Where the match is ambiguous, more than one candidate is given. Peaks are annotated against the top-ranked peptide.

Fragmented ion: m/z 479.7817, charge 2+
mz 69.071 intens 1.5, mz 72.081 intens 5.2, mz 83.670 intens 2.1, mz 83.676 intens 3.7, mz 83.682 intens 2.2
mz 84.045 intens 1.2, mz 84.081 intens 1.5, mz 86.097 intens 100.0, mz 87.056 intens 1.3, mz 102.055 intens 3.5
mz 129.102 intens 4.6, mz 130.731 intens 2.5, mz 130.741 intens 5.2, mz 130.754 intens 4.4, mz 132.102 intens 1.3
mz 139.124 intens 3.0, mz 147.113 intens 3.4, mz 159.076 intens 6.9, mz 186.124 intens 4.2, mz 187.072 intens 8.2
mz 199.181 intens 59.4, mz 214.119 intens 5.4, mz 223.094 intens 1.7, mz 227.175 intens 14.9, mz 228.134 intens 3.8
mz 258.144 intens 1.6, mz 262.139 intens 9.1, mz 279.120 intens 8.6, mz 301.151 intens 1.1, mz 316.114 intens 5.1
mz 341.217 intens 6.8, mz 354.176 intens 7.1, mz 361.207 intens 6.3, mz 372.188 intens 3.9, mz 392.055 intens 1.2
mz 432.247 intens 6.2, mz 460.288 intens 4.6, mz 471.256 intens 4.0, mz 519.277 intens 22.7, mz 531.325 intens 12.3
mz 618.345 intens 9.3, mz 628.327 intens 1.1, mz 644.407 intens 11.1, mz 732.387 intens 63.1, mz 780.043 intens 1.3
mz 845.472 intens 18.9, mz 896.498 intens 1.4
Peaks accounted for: 147.113 is y1 | 262.139 is y2 | 361.207 is y3 | 432.247 is y4 | 519.277 is y5 | 618.345 is y6 | 732.387 is y7 | 845.472 is y8 | 227.175 is b2 | 341.217 is b3 | 129.102 is y1-H2O | 199.181 is a2 | 159.076 is internal SA | 186.124 is internal NV-CO | 214.119 is internal NV | 228.134 is internal LN | 258.144 is internal VSA | 301.151 is internal NVS | 372.188 is internal NVSA | 72.081 is immonium V | 84.081 is immonium K-NH3 | 86.097 is immonium L/I | 87.056 is immonium N
Top hit: ILNVSAVDK, very strong
Modified residues: none | Elemental formula: C42H75N11O14 | Calculated monoisotopic mass: 957.5495 Da | Cleavages seen: 8 of 8 | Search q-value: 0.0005 | Precursor neutral mass: 957.549 Da
Probably mixed in: DAELATRAL, 2+, precursor 480.26. Ions: 132.102 is y1 | 187.072 is b2 | 316.114 is b3 | 460.288 is y4 | 531.325 is y5 | 644.407 is y6

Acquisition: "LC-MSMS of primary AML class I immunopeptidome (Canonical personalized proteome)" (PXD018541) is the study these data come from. The sample material stems from Homo sapiens. The peptides went into the measurement without being digested by a protease. Instrument for these spectra: Q Exactive HF.